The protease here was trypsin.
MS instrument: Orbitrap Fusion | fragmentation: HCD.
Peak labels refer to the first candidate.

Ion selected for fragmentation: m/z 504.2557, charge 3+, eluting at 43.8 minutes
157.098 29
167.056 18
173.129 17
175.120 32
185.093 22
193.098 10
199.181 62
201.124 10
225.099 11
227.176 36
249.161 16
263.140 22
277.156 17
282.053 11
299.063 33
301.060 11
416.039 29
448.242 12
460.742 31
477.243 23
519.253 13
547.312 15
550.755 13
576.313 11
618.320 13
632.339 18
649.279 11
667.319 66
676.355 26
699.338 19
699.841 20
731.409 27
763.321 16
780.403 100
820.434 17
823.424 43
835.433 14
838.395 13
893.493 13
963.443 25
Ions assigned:
175.120: y1
649.279: y5
763.321: y6
963.443: y8
550.755: y9++
699.338: y12++
699.841: y12++ 13C
Sequence: IPSLHSLNSEEER
Posterior probability: 0.90
Modified residues: none
Calculated monoisotopic mass: 1509.7423 Da
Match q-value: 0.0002
Precursor neutral mass: 1509.745 Da